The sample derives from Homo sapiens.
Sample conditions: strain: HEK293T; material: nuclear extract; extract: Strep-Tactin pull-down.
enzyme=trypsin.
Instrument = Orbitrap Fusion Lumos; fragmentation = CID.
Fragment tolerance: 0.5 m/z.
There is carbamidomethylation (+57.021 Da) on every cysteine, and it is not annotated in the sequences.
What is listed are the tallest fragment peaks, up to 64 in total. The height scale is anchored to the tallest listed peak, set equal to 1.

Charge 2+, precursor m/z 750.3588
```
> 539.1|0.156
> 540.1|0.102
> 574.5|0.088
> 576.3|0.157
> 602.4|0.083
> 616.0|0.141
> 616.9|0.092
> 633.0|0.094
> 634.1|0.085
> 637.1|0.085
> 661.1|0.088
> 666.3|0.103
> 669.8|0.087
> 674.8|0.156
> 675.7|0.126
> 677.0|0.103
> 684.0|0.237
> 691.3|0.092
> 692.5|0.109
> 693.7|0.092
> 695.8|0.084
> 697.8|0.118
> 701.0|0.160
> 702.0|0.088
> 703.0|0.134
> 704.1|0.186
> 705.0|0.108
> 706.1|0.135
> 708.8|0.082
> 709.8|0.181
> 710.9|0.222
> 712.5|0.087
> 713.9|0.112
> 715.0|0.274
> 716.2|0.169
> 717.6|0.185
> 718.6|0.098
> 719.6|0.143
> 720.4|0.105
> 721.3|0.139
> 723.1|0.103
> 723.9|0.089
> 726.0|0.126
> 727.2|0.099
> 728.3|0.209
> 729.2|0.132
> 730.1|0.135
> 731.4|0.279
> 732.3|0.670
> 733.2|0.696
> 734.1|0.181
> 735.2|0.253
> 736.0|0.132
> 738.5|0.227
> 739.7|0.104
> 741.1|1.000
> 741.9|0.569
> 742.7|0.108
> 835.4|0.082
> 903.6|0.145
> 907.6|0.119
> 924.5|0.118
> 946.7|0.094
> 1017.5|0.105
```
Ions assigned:
576.3  y(5)+
691.3  y(6)+
1017.5  y(9)+
924.5  b(8)+
741.1  p-H2O++
Peptide: QILKNPDDPDMVD - probable
Explained intensity: 14%
Bonds covered: 3 of 12
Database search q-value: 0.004
Organism: Homo sapiens
Termini: one end was not made by the enzyme